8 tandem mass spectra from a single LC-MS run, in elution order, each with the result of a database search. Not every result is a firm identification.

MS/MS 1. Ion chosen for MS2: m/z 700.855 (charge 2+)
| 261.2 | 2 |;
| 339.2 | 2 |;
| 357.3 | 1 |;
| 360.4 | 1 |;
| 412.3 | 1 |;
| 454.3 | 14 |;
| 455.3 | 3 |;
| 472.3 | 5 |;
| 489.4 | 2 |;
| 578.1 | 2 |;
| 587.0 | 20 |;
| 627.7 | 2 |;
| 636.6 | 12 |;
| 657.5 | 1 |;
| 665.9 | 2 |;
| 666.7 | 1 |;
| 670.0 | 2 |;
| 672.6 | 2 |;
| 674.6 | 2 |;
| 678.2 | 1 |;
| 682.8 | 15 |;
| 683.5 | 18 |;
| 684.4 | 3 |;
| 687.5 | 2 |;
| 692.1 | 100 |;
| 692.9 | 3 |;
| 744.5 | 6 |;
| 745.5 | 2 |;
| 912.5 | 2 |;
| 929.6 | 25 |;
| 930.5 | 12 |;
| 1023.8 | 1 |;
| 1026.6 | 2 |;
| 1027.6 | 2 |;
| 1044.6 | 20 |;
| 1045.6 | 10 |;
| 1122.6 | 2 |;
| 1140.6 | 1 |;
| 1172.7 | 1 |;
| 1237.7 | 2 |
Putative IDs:
* EVKN[Deamidated]GQGPTEVNK: 99%
Chemical formula: C58H97N17O23; Intensity explained: 75%; Backbone bonds with an ion: 7 of 12; Precursor neutral mass: 1399.695 Da
Fragment matches: 261.2 = y2; 454.3 = b4-H2O; 489.4 = y4; 578.1 = y11-H2O 2+; 587.0 = y11 2+; 636.6 = y12 2+; 692.1 = p-H2O 2+; 744.5 = y7; 745.5 = y7 13C; 929.6 = y9; 930.5 = y9 13C; 1044.6 = y10; 1045.6 = y10 13C; 1140.6 = b11

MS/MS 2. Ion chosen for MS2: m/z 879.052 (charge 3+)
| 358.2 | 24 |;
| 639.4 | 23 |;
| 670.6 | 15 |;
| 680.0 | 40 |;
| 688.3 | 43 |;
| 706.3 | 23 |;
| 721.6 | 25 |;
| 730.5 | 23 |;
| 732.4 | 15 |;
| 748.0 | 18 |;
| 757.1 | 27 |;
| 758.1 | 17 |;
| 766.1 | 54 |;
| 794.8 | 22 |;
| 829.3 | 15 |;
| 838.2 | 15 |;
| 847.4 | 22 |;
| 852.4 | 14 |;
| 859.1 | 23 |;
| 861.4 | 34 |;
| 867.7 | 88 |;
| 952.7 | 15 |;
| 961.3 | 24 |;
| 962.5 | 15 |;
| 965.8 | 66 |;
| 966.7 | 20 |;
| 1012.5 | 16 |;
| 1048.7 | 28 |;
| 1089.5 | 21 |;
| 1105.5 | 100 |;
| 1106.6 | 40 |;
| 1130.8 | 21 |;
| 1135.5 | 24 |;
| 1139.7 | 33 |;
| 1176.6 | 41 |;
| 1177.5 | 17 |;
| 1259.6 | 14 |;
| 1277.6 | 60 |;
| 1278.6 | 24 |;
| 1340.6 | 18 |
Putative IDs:
* EM[Oxidation]KEGDPVQGDGVTAGSNN[Deamidated]GDTTPNK: 85%
* other: 15%
Chemical formula: C104H167N31O47S; Intensity explained: 75%; Backbone bonds with an ion: 10 of 25; Precursor neutral mass: 2634.134 Da
Fragment matches: 358.2 = y3; 639.4 = y13 2+; 680.0 = b13 2+; 688.3 = b6-H2O; 706.3 = b6; 730.5 = b14 2+; 732.4 = y7; 757.1 = b15-H2O 2+; 766.1 = b15 2+; 838.2 = b17 2+; 847.4 = y8; 867.7 = y18 2+; 952.7 = b19 2+; 961.3 = y9; 962.5 = y9 13C; 965.8 = y20 2+; 1012.5 = b9-H2O; 1105.5 = y11; 1106.6 = y11 13C; 1139.7 = b23 2+; 1176.6 = y12; 1177.5 = y12 13C; 1259.6 = b12; 1277.6 = y13; 1278.6 = y13 13C; 1340.6 = b13-H2O

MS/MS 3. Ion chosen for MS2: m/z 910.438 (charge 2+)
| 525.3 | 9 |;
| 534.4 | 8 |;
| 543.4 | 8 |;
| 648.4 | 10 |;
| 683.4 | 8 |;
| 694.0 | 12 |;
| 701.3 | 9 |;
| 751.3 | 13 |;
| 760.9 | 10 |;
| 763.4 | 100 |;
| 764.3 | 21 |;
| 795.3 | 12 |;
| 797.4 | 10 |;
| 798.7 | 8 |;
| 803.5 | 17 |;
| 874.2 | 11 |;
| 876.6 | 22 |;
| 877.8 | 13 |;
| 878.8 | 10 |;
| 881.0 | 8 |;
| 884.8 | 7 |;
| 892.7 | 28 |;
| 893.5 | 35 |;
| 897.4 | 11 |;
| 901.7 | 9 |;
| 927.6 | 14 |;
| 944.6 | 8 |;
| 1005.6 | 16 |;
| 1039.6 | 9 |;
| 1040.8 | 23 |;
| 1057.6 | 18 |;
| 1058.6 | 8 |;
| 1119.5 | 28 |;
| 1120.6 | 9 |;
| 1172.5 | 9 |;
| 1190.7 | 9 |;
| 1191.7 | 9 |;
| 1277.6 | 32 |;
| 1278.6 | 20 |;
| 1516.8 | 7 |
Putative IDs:
* TLSLQSANEIN[Deamidated]NTEER: 90%
* TLSLQSANEINN[Deamidated]TEER: 5%
These differ only in where the modification sits.
Chemical formula: C73H122N22O32; Intensity explained: 68%; Backbone bonds with an ion: 10 of 15; Taxon: Clostridioides difficile; Precursor neutral mass: 1818.861 Da
Fragment matches (best match): 525.3 = b5-H2O; 534.4 = y4; 543.4 = b5; 648.4 = y5; 683.4 = b7-H2O; 701.3 = b7; 763.4 = y6; 764.3 = y6 13C; 797.4 = b8-H2O; 803.5 = y14 2+; 876.6 = y7; 877.8 = y7 13C; 901.7 = p-H2O 2+; 927.6 = b9-NH3; 944.6 = b9; 1005.6 = y8; 1039.6 = b10-H2O; 1057.6 = b10; 1058.6 = b10 13C; 1119.5 = y9; 1120.6 = y9 13C; 1172.5 = b11 or y10-H2O; 1190.7 = y10; 1277.6 = y11; 1278.6 = y11 13C; 1516.8 = b14

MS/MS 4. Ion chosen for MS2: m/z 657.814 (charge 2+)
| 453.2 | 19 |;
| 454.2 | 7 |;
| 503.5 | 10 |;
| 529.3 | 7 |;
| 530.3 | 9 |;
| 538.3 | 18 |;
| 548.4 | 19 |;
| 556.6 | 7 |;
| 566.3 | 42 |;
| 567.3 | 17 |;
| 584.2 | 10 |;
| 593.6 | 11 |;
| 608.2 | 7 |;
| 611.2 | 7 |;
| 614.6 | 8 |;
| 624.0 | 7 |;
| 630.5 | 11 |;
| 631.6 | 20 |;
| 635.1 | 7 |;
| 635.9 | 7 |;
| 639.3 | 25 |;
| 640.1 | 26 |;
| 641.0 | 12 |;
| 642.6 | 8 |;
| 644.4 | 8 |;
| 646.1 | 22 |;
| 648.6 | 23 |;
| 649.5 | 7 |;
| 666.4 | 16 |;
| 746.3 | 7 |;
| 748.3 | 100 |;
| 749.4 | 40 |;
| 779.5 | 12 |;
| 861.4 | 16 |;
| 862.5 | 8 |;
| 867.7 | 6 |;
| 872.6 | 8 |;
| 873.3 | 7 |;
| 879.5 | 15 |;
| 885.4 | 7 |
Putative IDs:
* AFYALPEM[Oxidation]NNK at M+1: 45%
* other: 55%
Precursor neutral mass: 1313.613 Da (M+1 peak)
Fragment matches: 453.2 = b4; 454.2 = b4 13C; 548.4 = y9 2+ or b5-H2O; 566.3 = b5; 567.3 = b5 13C; 648.6 = p-H2O 2+; 748.3 = y6; 749.4 = y6 13C; 861.4 = y7; 862.5 = y7 13C

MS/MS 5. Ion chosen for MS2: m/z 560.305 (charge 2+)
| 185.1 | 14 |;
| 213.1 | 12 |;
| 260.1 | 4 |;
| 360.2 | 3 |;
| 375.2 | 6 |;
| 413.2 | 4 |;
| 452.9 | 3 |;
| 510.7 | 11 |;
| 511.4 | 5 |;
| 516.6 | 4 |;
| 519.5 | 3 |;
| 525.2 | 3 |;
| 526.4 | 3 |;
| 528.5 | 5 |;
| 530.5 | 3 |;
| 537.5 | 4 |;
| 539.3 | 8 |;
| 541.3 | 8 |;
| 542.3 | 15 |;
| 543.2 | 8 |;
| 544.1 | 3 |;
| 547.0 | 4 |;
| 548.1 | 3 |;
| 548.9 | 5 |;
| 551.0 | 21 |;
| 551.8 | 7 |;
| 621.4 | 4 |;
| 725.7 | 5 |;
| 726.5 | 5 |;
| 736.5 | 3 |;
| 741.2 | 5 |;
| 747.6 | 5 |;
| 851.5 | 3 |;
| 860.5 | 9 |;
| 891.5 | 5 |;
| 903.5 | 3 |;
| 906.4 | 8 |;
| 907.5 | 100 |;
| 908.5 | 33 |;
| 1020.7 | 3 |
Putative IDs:
* VIGNN[Deamidated]FVDIK: 85%
* VIGN[Deamidated]NFVDIK: 10%
These differ only in where the modification sits.
Chemical formula: C51H82N12O16; Intensity explained: 60%; Backbone bonds with an ion: 6 of 9; Taxon: Clostridioides difficile; Precursor neutral mass: 1118.595 Da
Fragment matches (best match): 185.1 = a2; 213.1 = b2; 260.1 = y2; 375.2 = y3; 510.7 = y9 2+; 551.0 = p-H2O 2+; 621.4 = y5; 736.5 = y6; 860.5 = b8; 907.5 = y8; 908.5 = y8 13C

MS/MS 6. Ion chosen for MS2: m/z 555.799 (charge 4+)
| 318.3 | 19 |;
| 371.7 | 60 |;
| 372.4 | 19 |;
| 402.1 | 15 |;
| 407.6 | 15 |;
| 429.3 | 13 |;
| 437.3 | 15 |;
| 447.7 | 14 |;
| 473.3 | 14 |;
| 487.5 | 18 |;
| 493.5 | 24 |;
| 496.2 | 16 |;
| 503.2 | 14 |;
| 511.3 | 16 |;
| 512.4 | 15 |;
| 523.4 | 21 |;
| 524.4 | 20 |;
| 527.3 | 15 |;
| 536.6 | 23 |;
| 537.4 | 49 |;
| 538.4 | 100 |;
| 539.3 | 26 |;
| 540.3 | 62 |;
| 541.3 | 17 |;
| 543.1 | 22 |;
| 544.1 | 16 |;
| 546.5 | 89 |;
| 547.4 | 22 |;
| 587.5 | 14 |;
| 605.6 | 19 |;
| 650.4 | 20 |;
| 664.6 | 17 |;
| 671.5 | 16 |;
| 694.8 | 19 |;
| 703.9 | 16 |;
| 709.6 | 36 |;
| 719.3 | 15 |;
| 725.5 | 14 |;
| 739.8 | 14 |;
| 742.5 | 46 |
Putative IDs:
* AFVVGGTGLADAM[Oxidation]SIAPVASQLK at M+1: 60%
* other: 40%
Precursor neutral mass: 2219.167 Da (M+1 peak)
Fragment matches: 318.3 = b3; 546.5 = y5; 547.4 = y5 13C; 671.5 = b8-H2O; 703.9 = b15 2+; 709.6 = y14 2+; 725.5 = y7-NH3; 742.5 = y7

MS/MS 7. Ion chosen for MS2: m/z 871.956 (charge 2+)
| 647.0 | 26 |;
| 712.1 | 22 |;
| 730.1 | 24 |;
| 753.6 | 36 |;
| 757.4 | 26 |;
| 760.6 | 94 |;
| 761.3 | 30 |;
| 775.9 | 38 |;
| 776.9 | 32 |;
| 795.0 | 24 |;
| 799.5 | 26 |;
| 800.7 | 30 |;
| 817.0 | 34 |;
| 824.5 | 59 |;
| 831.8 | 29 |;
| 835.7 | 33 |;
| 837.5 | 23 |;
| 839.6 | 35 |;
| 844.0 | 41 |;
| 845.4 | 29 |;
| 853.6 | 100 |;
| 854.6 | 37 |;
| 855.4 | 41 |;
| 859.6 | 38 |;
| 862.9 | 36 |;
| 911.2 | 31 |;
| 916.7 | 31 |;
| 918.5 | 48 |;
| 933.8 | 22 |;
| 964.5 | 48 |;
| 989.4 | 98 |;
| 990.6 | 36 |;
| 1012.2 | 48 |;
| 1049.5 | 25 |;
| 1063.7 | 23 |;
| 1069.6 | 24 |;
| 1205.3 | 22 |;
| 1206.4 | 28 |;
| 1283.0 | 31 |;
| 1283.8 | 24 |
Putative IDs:
* DYFITLASASNVEIAK at M+1: 80%
* other: 20%
Precursor neutral mass: 1741.897 Da (M+1 peak)
Fragment matches: 753.6 = b6; 760.6 = y7; 824.5 = b7; 831.8 = y8; 862.9 = p-H2O 2+; 918.5 = y9; 989.4 = y10; 990.6 = y10 13C; 1069.6 = b10

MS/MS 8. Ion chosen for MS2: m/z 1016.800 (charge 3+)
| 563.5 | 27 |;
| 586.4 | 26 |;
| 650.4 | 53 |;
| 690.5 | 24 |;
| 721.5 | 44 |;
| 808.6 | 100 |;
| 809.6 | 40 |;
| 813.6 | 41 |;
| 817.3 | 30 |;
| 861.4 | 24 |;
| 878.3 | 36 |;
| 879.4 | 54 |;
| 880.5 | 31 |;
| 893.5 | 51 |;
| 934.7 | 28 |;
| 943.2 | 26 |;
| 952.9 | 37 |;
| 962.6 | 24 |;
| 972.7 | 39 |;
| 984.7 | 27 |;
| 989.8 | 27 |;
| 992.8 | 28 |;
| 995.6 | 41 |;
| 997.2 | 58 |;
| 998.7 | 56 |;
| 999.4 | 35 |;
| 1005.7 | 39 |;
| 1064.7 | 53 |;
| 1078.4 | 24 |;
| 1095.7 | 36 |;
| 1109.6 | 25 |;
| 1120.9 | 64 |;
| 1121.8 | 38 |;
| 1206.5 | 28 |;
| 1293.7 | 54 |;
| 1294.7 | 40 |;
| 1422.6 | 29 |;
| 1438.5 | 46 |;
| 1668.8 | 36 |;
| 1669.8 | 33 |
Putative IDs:
* GSDEDEFLSEAIEFVVESGQASASM[Oxidation]LQR at M+1: 90%
Chemical formula: C128H199N33O51S; Intensity explained: 59%; Backbone bonds with an ion: 12 of 27; Precursor neutral mass: 3047.378 Da (M+1 peak)
Fragment matches: 563.5 = y4; 650.4 = y5; 690.5 = y13 2+; 721.5 = y6; 808.6 = y7; 809.6 = y7 13C; 813.6 = y15 2+; 878.3 = y16 2+; 879.4 = y8; 880.5 = y8 13C; 893.5 = b8; 934.7 = y17 2+; 992.8 = b18 2+; 1064.7 = y10; 1078.4 = y20 2+; 1109.6 = b10; 1120.9 = b21 2+; 1293.7 = b12; 1294.7 = b12 13C; 1422.6 = b13; 1668.8 = b15; 1669.8 = b15 13C

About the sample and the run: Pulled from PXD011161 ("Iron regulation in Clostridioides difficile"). The material is from Clostridioides difficile 050-P50-2011. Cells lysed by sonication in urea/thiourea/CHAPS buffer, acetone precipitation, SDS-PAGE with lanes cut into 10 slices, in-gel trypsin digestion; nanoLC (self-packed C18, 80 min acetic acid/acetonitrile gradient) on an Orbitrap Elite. Conditions of this sample: material: cells (cytoplasmic proteome); genotype: wild type; treatment: high iron; dose: 15 µM iron; time: exponential growth phase; medium: Clostridium difficile minimal medium (CDMM). Enzyme: trypsin. Fragmentation was carried out by CID, with LTQ Orbitrap Elite as the instrument. The fragment scans are low resolution (about ±0.5 m/z).